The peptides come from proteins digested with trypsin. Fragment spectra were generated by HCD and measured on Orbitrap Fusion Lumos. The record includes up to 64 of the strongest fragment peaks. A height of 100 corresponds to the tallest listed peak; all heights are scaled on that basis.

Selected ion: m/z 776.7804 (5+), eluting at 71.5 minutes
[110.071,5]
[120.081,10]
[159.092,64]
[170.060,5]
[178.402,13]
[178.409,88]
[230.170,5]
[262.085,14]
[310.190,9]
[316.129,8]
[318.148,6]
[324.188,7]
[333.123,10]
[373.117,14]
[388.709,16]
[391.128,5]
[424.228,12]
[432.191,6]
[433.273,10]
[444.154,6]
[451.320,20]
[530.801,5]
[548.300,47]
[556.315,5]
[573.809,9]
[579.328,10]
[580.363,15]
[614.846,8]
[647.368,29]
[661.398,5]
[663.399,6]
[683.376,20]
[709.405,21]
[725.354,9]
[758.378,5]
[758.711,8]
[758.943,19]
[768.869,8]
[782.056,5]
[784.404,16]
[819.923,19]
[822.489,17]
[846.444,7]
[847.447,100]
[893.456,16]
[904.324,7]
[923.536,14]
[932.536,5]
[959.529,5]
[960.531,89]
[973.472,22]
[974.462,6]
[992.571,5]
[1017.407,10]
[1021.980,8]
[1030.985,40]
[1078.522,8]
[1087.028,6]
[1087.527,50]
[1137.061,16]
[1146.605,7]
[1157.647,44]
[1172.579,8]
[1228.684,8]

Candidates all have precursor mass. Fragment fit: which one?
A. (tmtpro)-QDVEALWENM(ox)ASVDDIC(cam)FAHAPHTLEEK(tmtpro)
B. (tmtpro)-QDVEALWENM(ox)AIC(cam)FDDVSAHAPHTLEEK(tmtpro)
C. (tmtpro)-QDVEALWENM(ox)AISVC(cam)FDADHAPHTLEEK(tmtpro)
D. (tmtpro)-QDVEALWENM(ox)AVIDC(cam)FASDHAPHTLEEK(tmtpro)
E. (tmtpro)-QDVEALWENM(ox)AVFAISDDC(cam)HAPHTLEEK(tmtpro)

Candidate D, (tmtpro)-QDVEALWENM(ox)AVIDC(cam)FASDHAPHTLEEK(tmtpro). Count the b and y ions that match: 22 for A, 22 for B, 22 for C, 28 for D and 24 for E.

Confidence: 99%
Ions assigned: 847.447 is b5; 960.531 is b6; 159.092 is Imm-W; 1087.527 is y16^2+; 548.300 is b2; 1157.647 is y7; 1030.985 is y15^2+; 647.368 is b3; 973.472 is y14^2+; 709.405 is y3; 683.376 is y9^2+; 451.320 is y1; 819.923 is y12^2+; 822.489 is y4; 893.456 is y13^2+; 1137.061 is y17^2+; 784.404 is y11^2+; 580.363 is y2; 373.117 is internal-ENM(ox)-H2O; 262.085 is internal-NM(ox); 923.536 is y5; 433.273 is b1; 120.081 is Imm-F; 333.123 is internal-NM(ox)A; 579.328 is y7^2+; 725.354 is y16^3+; 1172.579 is y18^2+; 1228.684 is y8; 758.711 is y17^3+ isotope; 614.846 is y8^2+; 1021.980 is y15-H2O^2+; 316.129 is internal-WE; 1146.605 is b7; 432.191 is internal-NM(ox)AV; 318.148 is internal-M(ox)AV; 782.056 is y18^3+; 932.536 is a6; 530.801 is y6^2+; 758.378 is y17^3+; 391.128 is internal-ENM(ox); 110.071 is Imm-H